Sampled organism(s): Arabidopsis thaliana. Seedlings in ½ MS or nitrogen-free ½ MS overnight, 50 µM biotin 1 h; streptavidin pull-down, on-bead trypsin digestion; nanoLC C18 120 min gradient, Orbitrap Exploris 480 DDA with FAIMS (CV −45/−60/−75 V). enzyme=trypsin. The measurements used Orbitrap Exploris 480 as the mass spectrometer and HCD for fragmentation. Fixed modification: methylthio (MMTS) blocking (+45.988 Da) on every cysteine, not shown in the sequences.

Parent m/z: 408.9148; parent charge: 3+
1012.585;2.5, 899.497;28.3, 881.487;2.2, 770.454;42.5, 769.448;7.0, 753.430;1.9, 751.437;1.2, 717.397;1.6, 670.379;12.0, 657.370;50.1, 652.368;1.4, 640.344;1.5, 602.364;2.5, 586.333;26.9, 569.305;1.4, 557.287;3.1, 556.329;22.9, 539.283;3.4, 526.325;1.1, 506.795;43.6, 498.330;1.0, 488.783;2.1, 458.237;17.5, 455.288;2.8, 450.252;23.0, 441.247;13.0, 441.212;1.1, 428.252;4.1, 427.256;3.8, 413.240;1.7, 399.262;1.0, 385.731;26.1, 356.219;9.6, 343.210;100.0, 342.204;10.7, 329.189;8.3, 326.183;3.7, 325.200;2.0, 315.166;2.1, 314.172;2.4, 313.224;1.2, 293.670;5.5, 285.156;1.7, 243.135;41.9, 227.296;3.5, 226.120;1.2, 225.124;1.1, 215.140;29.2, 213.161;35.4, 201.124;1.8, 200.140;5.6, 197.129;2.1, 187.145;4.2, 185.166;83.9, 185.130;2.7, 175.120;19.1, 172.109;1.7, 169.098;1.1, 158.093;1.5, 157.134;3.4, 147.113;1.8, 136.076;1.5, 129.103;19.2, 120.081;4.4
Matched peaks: 175.120 is y1 +R | 343.210 is y3 +PA | 172.109 is y3 2+ | 458.237 is y4 +D | 586.333 is y5 +K | 293.670 is y5 2+ | 657.370 is y6 +A | 329.189 is y6 2+ | 770.454 is y7 +L | 385.731 is y7 2+ | 899.497 is y8 +E | 450.252 is y8 2+ | 1012.585 is y9 +L | 506.795 is y9 2+ | 556.329 is y10 2+ +V | 213.161 is b2 +IV | 455.288 is b4 +LE | 158.093 is y1-NH3 | 325.200 is y3-H2O | 326.183 is y3-NH3 | 441.212 is y4-NH3 | 569.305 is y5-NH3 | 285.156 is y5-NH3 2+ | 640.344 is y6-NH3 | 753.430 is y7-NH3 | 881.487 is y8-H2O | 441.247 is y8-H2O 2+ | 185.166 is a2 | 157.134 is LA-CO internal | 169.098 is PA internal | 185.130 is LA internal | 200.140 is AK internal | 215.140 is LE-CO internal | 225.124 is LE-H2O internal | 243.135 is LE internal | 313.224 is LAK internal | 314.172 is ELA internal | 315.166 is AKD internal | 342.204 is VLE internal | 356.219 is LEL internal | 427.256 is LELA internal | 428.252 is LAKD internal
Ranked matches: {"IVLELAKDPAR": 0.99}
PTMs: none
Elemental formula: C55H97N15O16
Precursor mass error: -1.0 ppm
Backbone bonds with an ion: 9 of 10
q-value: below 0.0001
Precursor neutral mass: 1223.723 Da
Order not fixed by the main ion series: P9-A10